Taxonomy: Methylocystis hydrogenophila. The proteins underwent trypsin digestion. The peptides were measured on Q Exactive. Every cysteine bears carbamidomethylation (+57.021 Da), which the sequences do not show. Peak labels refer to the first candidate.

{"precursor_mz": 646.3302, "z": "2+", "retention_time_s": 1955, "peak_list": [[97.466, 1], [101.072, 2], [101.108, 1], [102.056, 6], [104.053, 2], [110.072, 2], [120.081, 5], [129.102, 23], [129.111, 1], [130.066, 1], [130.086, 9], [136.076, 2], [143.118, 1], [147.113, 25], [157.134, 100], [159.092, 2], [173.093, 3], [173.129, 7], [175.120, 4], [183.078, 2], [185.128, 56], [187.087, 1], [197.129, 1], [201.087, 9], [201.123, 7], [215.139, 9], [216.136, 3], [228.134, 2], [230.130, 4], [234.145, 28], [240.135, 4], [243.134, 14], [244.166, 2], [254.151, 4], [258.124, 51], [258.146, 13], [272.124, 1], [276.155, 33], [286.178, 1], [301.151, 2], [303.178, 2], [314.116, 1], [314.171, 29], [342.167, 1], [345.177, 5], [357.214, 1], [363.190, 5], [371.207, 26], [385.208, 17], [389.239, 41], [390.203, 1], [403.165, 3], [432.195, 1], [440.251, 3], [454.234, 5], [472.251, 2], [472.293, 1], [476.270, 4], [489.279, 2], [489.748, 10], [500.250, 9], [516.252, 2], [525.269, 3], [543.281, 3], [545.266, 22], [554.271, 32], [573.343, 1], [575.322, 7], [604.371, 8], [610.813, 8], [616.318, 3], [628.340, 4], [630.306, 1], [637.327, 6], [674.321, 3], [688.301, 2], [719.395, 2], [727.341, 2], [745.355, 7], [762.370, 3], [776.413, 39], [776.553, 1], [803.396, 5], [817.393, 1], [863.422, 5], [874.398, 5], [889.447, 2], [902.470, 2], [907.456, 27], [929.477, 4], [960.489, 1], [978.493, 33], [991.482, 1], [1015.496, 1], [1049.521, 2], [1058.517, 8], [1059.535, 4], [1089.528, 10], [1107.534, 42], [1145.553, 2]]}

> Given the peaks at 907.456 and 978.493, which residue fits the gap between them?
Taking the difference yields 71.037, in agreement with alanine (A), residue mass 71.037.

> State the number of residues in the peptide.
12 residues long.

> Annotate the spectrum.
immonium K: 101.108
immonium E: 102.056
immonium M: 104.053
y1-H2O: 129.102
y1-NH3: 130.086
y1: 147.113
a2: 157.134
int EA-CO: 173.093
int EA-H2O: 183.078
b2: 185.128
int EA: 201.087
int IE-CO: 215.139
y2-H2O: 216.136
y2: 234.145
int IE: 243.134
a3: 286.178
int GDK: 301.151
b3: 314.171
y3-H2O: 345.177
a4: 357.214
y3: 363.190
b4: 385.208
y8^2+: 454.234
y4: 476.270
y9^2+: 489.748
b5: 516.252
y10-H2O^2+: 545.266
y10^2+: 554.271
y5: 604.371
y11^2+: 610.813
p-H2O^2+: 637.327
b7: 688.301
y6: 719.395
y7: 776.413
y8-H2O: 889.447
y8: 907.456
b9: 929.477
y9-H2O: 960.489
y9: 978.493
b10: 1058.517
y10-H2O: 1089.528
y10: 1107.534
b11: 1145.553

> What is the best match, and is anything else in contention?
AIEAMGDKIESK (0.99)

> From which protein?
propionyl-CoA carboxylase (pccA, A0A9W6GSV2, Methylocystis echinoides), residues 109 to 120 (not unique: other genes encoding it, 2).

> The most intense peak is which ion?
m/z 157.134 is identified as a2, representing the first 2 residues (AI), charge 1+, minus CO.

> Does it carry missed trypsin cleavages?
Yes: after K8 (1 in all).

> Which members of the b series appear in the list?
b2, b3, b4, b5, b7, b9, b10 and b11.